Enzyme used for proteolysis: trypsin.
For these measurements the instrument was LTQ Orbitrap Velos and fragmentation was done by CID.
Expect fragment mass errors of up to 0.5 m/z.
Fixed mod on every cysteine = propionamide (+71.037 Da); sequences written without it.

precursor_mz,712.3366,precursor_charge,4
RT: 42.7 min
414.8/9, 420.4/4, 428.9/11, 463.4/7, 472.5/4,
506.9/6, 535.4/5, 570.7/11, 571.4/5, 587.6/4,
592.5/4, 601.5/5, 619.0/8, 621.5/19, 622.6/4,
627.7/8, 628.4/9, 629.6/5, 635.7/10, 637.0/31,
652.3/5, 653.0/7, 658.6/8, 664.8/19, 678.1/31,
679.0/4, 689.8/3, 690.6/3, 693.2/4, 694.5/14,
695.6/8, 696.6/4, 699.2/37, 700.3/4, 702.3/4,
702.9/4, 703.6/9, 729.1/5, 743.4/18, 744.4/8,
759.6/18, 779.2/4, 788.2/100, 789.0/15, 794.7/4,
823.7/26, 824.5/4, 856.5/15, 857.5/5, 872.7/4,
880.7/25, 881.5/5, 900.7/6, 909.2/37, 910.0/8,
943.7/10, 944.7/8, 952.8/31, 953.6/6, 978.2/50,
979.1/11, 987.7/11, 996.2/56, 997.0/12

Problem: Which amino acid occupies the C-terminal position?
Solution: The residue is arginine (R).

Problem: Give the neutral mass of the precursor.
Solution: Taking the proton mass 1.00728 off the m/z and then multiplying by 4 gives 2845.317 Da.

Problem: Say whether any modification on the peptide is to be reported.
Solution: None.

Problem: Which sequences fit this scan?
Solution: ERVDQDLSSGNAGYLTGASHEDLQAGR
Assignment confidence: firm, 99%
Also possible: none found

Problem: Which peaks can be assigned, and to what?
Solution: 428.9 [b7++], 621.5 [y12++], 628.4 [b5], 629.6 [b5 13C], 635.7 [y19+++], 637.0 [b12++], 678.1 [y13++], 743.4 [b6], 744.4 [b6 13C], 759.6 [y14++], 788.2 [y15++], 823.7 [y16++], 856.5 [b7], 857.5 [b7 13C], 880.7 [y17++], 909.2 [y18++], 943.7 [y19-H2O++ or b8], 952.8 [y19++], 996.2 [y20++]

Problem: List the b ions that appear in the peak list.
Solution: b5, b6, b7 and b12.

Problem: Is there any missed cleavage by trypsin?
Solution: Number missed: 1, directly after R2.